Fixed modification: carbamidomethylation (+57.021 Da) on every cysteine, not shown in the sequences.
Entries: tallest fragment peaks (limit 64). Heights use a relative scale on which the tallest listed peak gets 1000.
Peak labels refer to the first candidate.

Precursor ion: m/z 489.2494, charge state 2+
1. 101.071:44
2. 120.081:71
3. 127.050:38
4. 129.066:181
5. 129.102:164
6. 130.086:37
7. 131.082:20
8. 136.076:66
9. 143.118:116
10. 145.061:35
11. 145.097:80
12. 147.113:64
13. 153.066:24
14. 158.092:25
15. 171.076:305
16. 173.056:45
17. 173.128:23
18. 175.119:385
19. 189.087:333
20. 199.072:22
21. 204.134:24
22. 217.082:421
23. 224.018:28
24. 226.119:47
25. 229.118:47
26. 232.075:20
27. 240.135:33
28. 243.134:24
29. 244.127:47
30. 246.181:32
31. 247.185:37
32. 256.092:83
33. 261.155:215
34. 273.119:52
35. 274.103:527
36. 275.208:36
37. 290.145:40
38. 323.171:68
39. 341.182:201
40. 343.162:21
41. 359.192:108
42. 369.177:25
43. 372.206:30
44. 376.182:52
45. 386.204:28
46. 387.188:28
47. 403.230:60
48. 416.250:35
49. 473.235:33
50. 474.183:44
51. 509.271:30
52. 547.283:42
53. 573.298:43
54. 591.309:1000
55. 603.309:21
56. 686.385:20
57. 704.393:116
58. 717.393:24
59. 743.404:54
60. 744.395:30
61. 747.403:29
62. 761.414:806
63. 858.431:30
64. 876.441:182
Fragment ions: 591.31 y6 | 274.10 b3 | 261.16 y2 | 129.10 y1-H2O | 704.39 y7 | 359.19 a4 | 256.09 b3-H2O | 147.11 y1 | 273.12 internal SAN | 244.13 y2-NH3 | 173.06 b2 | 573.30 y6-H2O | 130.09 y1-NH3 | 145.06 a2 | 473.24 y5-NH3 | 387.19 b4 | 369.18 b4-H2O | 686.39 y7-H2O
Candidates: {"DGTITASANK": "probable, 95%"}
Molecular formula: C39H68N12O17; Theoretical neutral mass: 976.4825 Da; Error: +1.7 ppm; Cleavages seen: 5 of 9; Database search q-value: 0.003; Residues whose order the peaks leave open: D1-G2, T5-A8

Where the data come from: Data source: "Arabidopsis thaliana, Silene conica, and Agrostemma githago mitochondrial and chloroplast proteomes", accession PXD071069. The peptides come from proteins digested with trypsin. Peptides were fragmented with HCD and the spectra were recorded on Q Exactive HF.